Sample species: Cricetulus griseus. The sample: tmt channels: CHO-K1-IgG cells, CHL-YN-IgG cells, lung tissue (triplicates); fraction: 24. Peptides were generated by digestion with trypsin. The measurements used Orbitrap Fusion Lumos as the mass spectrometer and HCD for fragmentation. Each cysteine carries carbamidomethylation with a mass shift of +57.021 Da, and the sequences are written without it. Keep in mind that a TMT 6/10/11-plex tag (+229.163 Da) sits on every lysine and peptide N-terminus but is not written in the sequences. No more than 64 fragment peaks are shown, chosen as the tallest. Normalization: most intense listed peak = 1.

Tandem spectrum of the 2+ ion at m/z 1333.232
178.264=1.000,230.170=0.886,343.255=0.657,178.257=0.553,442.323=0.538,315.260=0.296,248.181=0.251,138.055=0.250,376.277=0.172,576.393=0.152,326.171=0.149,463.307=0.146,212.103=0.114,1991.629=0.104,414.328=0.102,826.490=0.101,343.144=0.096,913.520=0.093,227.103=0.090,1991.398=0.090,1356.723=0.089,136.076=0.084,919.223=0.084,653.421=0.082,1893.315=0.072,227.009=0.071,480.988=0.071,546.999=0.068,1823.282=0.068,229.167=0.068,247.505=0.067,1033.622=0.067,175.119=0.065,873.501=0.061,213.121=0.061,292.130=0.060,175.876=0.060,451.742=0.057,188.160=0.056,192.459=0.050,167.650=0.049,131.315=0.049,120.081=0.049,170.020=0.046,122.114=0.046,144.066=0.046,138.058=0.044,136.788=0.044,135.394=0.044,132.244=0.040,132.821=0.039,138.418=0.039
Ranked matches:
1. LVPNMTPEVVSEQVSSYLSK, probability 90%
Mods: only the fixed ones
Bond coverage: 9 of 19
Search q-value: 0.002
From protein: Cytosolic non-specific dipeptidase (Cndp2, G3I692)
Order taken from the database: P3-N4, M5-V10, S11-V14, S16-Y17
Labelled peaks: 136.08 is immonium Y, 230.17 is tag ion, 315.26 is a1+, 326.17 is int PEV, 343.14 is int PNM, 343.26 is b1+, 376.28 is y1+, 414.33 is a2+, 442.32 is b2+, 463.31 is y2+, 576.39 is y3+, 653.42 is b4+, 826.49 is y5+, 913.52 is y6+, 1356.72 is y10+